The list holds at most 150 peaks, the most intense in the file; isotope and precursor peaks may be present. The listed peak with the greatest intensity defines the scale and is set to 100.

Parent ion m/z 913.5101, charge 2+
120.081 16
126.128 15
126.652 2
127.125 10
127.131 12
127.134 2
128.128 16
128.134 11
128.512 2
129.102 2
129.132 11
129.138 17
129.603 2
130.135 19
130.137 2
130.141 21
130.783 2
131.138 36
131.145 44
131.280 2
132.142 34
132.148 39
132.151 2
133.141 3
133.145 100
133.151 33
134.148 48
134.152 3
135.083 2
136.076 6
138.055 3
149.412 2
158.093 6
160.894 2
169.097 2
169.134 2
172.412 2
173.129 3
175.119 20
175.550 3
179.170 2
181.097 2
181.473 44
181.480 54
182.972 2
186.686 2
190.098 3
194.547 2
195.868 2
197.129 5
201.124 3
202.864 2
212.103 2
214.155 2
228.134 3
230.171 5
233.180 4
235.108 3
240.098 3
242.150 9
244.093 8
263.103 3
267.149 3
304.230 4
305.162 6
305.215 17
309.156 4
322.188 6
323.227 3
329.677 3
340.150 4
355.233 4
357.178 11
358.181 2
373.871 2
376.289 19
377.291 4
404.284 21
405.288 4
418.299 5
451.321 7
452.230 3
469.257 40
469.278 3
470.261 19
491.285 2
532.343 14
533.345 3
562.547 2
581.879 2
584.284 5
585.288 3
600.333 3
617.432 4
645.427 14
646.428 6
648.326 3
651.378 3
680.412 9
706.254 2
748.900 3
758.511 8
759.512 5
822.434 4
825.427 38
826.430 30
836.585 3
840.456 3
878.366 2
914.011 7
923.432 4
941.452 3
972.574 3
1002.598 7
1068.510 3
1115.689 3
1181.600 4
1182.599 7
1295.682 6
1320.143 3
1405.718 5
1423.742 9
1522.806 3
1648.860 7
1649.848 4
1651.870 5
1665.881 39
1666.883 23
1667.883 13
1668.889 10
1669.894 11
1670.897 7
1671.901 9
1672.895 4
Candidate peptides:
1) (tmtpro)-VQLLQDLQDFFR (very high, 99%)
Elemental formula: C78[13C]7H133N19[15N]2O23 | Calculated mass: 1825.0059 Da | Mass error: -0.1 ppm | Intensity explained: 64% | Bond coverage: 9 of 11 | Observed mass: 1825.006 Da
Explained peaks: 133.145 [reporter ion], 134.148 [reporter ion], 131.145 [reporter ion], 469.257 [y3+], 132.148 [reporter ion], 825.427 [y6+], 131.138 [reporter ion], 132.142 [reporter ion], 133.151 [reporter ion], 826.430 [y6+ iso1], 130.141 [reporter ion], 404.284 [b1+], 175.119 [y1+], 376.289 [a1+], 130.135 [reporter ion], 470.261 [internal LLQD], 129.138 [reporter ion], 305.215 [intact tag], 120.081 [imm F], 128.128 [reporter ion], 126.128 [reporter ion], 645.427 [b3+], 532.343 [b2+], 127.131 [reporter ion], 129.132 [reporter ion], 128.134 [reporter ion], 357.178 [internal LQD], 127.125 [reporter ion], 758.511 [b4+], 322.188 [y2+], 646.428 [b3+ iso1], 305.162 [y2-NH3+], 158.093 [y1-NH3+], 584.284 [y4+], 759.512 [b4+ iso1], 1405.718 [y11-NH3+], 1181.600 [y9+], 377.291 [a1+ iso1], 617.432 [a3+], 923.432 [y7-NH3+], 355.233 [internal QLL], 405.288 [b1+ iso1], 585.288 [y4+ iso1], 1068.510 [y8+], 134.152 [reporter ion], 133.141 [reporter ion], 533.345 [b2+ iso1], 452.230 [y3-NH3+], 358.181 [internal LQD iso1], 132.151 [reporter ion], 130.137 [reporter ion], 127.134 [reporter ion]

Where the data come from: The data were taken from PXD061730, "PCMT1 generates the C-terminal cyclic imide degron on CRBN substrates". Organisms in this study: Homo sapiens and Mus musculus. Protein digestion was performed with trypsin. Fragmentation: HCD; instrument: Orbitrap Eclipse.